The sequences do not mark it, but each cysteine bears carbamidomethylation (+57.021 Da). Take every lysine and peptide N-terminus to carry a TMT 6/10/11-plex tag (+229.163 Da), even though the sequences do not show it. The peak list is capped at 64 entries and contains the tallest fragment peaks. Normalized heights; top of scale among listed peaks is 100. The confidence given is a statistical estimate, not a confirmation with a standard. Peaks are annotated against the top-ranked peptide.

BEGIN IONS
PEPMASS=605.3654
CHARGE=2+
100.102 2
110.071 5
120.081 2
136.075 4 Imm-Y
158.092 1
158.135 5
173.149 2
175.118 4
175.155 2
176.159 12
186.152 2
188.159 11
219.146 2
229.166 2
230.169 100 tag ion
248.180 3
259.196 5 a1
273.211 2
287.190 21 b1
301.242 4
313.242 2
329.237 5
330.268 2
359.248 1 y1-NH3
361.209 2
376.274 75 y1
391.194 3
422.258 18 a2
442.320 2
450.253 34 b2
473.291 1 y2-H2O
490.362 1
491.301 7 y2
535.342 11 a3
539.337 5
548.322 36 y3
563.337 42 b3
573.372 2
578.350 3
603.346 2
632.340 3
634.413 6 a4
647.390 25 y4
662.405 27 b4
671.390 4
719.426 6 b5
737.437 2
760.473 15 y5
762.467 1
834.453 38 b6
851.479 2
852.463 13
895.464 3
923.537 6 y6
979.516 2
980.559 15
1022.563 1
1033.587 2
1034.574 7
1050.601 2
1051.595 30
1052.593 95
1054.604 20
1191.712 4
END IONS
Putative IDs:
1. GYLVGDK - 99%
Formula: C50[13C]8H94N10[15N]2O15
Precursor error: -0.7 ppm
Backbone bonds with an ion: 6 of 6
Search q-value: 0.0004
Measured neutral mass: 1208.716 Da

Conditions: The sample derives from Nematostella vectensis. The sample: material: decellularized mesoglea (extracellular matrix). The peptides result from digestion with trypsin. Instrument of acquisition: Q Exactive.